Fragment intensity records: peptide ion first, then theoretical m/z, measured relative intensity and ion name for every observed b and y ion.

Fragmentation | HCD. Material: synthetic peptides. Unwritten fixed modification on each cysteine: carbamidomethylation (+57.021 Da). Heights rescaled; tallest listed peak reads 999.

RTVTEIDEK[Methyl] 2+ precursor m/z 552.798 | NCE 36
[
(161.1284; 280) = y1
(290.1711; 959) = y2
(357.2245; 10) = b3
(405.1980; 40) = y3
(458.2722; 10) = b4
(518.2820; 40) = y4
(587.3148; 160) = b5
(700.3988; 50) = b6
(748.3723; 30) = y6
(815.4258; 999) = b7
(847.4407; 30) = y7
(944.4683; 80) = b8
(948.4884; 40) = y8
]

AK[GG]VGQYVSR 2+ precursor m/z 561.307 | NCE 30
[
(175.1190; 40) = y1
(262.1510; 90) = y2
(314.1823; 180) = b2
(361.2194; 40) = y3
(413.2507; 150) = b3
(524.2827; 90) = y4
(525.7881; 120) = y8++
(598.3307; 20) = b5
(652.3413; 50) = y5
(709.3628; 719) = y6
(761.3940; 20) = b6
(808.4312; 999) = y7
(860.4625; 20) = b7
]

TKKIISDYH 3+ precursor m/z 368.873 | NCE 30
[
(156.0768; 999) = y1
(230.1499; 140) = b2
(236.1681; 30) = b4++
(261.1032; 30) = y4++
(292.7101; 30) = b5++
(317.6452; 20) = y5++
(319.1401; 639) = y2
(358.2449; 90) = b3
(393.7396; 30) = b7++
(434.1670; 150) = y3
(438.2347; 60) = y7++
(471.3289; 170) = b4
(502.2822; 70) = y8++
(521.1990; 639) = y4
(584.4130; 10) = b5
(634.2831; 140) = y5
(747.3672; 70) = y6
(875.4622; 20) = y7
]